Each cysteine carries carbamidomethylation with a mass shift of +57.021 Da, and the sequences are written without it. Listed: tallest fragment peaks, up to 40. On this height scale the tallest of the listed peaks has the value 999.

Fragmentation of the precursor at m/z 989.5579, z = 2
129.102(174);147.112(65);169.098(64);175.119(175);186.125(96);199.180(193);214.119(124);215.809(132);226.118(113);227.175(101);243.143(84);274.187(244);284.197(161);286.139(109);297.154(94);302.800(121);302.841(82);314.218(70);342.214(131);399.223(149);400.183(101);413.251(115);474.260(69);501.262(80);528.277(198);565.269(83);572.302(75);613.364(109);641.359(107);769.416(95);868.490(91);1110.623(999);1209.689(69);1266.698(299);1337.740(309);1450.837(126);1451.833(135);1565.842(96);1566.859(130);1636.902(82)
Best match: KNVADIAGVPAQINIAEVR
Confidence in the match: 0.99
Close rivals: -
PTMs: none
Chemical formula: C86H148N26O27
Calculated mass: 1977.1007 Da
Explained intensity: 77%
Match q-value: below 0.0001
Protein match: Small ribosomal subunit protein uS3 (rpsC, B4F1J0)
Protein's organism: Proteus mirabilis
Peak identities: 169.098 [int. PA], 175.119 [y1], 214.119 [int. NV], 226.118 [b2-NH3], 243.143 [b2], 274.187 [y2], 286.139 [int. VAD], 297.154 [int. PAQ], 314.218 [a3], 342.214 [b3], 399.223 [int. VADI], 400.183 [int. NVAD], 413.251 [b4], 474.260 [y4], 528.277 [b5], 613.364 [a6], 641.359 [b6], 769.416 [b8], 868.490 [b9], 1110.623 [y10], 1209.689 [y11], 1266.698 [y12], 1337.740 [y13], 1450.837 [y14], 1451.833 [y14 isotope], 1565.842 [y15], 1566.859 [y15 isotope], 1636.902 [y16]

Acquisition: Organisms in this study: Candida albicans and Proteus mirabilis HI4320. Experimental condition: strain: HI4320; medium: KBM cell culture medium; treatment: none (unconditioned medium); time: 5 h. Proteins were cut into peptides with trypsin. The spectra were recorded on Q Exactive HF.